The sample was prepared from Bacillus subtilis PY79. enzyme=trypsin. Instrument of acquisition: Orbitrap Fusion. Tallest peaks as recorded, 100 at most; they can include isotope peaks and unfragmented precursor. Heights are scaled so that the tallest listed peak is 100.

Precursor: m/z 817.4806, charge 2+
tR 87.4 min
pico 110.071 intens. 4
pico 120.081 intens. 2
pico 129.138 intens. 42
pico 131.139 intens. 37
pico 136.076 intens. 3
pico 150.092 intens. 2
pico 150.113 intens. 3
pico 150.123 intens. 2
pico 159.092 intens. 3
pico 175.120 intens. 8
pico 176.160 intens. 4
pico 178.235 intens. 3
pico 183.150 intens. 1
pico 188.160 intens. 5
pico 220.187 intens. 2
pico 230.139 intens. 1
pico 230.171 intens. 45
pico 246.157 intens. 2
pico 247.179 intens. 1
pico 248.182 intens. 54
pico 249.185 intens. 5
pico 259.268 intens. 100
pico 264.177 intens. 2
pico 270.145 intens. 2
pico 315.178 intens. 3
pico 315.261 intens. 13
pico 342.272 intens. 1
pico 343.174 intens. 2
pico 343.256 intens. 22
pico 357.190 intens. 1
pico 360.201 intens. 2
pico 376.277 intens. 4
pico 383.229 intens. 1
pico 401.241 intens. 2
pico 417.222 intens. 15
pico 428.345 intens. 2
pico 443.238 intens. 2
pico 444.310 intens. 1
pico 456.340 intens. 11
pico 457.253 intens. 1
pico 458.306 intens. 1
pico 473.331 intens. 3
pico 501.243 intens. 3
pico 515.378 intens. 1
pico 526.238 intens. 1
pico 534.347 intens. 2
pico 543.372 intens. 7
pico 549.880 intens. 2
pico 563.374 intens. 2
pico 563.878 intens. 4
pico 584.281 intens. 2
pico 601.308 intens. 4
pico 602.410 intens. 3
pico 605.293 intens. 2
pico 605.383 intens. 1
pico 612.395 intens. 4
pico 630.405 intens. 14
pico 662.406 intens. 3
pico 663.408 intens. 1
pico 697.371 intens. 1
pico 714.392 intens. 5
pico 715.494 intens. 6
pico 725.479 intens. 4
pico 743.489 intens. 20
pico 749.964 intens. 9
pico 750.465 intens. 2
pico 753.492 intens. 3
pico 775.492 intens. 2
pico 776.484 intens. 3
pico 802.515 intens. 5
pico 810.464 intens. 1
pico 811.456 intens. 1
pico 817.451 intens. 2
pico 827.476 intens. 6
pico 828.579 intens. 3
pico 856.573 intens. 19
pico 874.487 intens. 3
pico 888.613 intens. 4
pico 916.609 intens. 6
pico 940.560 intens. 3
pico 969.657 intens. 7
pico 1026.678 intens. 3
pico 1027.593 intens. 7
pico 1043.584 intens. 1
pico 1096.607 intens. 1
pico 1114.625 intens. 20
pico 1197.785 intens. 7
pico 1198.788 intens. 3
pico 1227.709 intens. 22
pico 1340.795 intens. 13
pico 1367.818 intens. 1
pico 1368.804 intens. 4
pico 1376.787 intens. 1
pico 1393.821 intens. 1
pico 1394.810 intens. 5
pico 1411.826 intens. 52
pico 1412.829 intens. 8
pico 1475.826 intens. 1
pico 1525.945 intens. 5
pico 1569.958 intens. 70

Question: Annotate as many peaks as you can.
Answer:
y1 175.120
y2 246.157
y3 360.201
b1 343.256
b2 456.340
b3 543.372
b4 630.405
b5 743.489
b6 856.573
b7 969.657
b8 1026.678
y3-17 343.174
y4-64 443.238
y6-64 601.308
y7-64 714.392
y8-64 827.476
y9-64 940.560
y10-64 1027.593
y11-64 1114.625
y12-64 1227.709
b4-18 612.395
b5-18 725.479
a1 315.261
a2 428.345
a3 515.378
a4 602.410
a5 715.494
a6 828.579
whole tag 230.171
tag reporter 129.138
tag reporter 131.139

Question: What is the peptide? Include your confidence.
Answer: {"[TMT6plex]-LLSSIILGTM[Oxidation]NAR": "very high"}
Likely co-fragmented peptide: [TMT6plex]-K[TMT6plex]TNLPLAFETVIGAGTK[TMT6plex]/3 at m/z 816.50, with y1 376.277, y3 534.347, y4 605.383, y5 662.406, y6 775.492